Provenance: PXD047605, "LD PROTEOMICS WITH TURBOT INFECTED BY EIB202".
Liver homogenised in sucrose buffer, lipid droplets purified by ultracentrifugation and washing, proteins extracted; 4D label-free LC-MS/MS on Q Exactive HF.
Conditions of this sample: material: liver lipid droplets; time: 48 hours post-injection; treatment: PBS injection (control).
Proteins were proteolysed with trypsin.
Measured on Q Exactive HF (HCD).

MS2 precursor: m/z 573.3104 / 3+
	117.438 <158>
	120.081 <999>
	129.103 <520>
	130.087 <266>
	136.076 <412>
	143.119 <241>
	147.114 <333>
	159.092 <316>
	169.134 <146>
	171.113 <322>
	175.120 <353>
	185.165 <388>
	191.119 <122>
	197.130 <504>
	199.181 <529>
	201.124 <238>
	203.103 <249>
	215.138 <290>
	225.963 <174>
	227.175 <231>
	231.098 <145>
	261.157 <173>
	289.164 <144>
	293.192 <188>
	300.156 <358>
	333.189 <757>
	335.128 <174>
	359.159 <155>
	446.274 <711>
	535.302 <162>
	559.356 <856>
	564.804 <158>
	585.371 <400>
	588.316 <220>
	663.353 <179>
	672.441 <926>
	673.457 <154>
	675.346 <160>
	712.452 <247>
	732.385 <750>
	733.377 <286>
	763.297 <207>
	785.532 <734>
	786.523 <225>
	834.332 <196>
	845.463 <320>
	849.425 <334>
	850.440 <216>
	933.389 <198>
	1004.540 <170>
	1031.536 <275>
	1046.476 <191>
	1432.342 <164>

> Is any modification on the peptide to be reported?
No reportable modification.

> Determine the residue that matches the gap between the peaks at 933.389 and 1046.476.
The observed gap, 113.087, agrees with the residue mass of leucine or isoleucine (L/I), 113.084.

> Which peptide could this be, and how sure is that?
TTMEGQDAVIIILGTR
Estimated probability: 99%

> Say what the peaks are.
y_1+ (175.120), b_2+ (203.103), y_3+ (333.189), y_4+ (446.274), y_5+ (559.356), y_6+ (672.441), b_7+ (763.297), y_7+ (785.532), b_8+ (834.332), b_9+ (933.389), b_10+ (1046.476)

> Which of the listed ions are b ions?
b2, b7, b8, b9 and b10.